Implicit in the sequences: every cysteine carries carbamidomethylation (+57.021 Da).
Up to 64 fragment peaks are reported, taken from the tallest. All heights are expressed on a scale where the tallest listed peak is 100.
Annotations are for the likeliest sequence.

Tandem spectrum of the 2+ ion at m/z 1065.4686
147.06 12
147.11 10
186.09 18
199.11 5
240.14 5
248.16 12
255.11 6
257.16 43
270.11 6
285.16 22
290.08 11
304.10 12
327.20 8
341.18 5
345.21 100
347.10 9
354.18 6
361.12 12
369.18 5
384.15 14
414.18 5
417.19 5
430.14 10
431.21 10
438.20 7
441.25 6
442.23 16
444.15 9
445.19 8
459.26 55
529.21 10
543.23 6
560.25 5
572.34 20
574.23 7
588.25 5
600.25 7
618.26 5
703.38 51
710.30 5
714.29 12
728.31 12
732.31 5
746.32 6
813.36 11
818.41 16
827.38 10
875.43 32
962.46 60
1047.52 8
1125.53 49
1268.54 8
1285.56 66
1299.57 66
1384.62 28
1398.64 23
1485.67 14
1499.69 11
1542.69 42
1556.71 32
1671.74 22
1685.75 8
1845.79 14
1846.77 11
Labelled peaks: 147.11 y1+ +K, 248.16 y2+ +T, 345.21 y3+ +P, 459.26 y4+ +N, 572.34 y5+ +L, 703.38 y6+ +M, 818.41 y7+ +D, 875.43 y8+ +G, 962.46 y9+ +S, 1125.53 y10+ +Y, 1285.56 y11+ +C, 1384.62 y12+ +V, 1485.67 y13+ +T, 1542.69 y14+ +G, 1685.75 y15+ +E[Methyl], 1845.79 y16+ +C, 186.09 b3+ +AGG, 285.16 b4+ +V, 445.19 b5+ +C, 588.25 b6+ +E[Methyl], 746.32 b8+ +GT, 327.20 y3-H2O+, 441.25 y4-H2O+, 442.23 y4-NH3+, 1268.54 y11-NH3+, 728.31 b8-H2O+, 827.38 b9-H2O+, 257.16 a4+, 417.19 a5+, 560.25 a6+, 199.11 PT internal, 304.10 CE[Methyl] internal, 361.12 CE[Methyl]G internal
Possible identities:
* AGGVCE[Methyl]GTVCYSGDMLNPTK, 0.85
PTMs: methylation on E6 | Chemical formula: C87H140N24O32S3 | Theoretical neutral mass: 2128.9228 Da | Backbone bonds with an ion: 17 of 19 | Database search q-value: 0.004 | Protein: Pyruvate carboxylase (SMACR_05967, A0A8S8ZUM7) | Location: 669-688 | Organism: Sordaria macrospora | Observed mass: 2128.923 Da | Stretches of unproven order: A1-G3

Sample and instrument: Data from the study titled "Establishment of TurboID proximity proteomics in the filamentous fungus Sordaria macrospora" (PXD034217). The sample was obtained from Sordaria macrospora. Recorded for this sample: material: mycelium; medium: Sordaria Westergaard's medium with 50 nM biotin and 40 mg/L arginine; time: 4 days growth; treatment: biotin boost 10 µM, 30 min; extract: biotin affinity purification (Strep-Tactin). The peptides come from proteins digested with trypsin. Instrument for these spectra: Q Exactive HF. Fragment m/z values are singly charged equivalents where a charge could be assigned, and as recorded otherwise.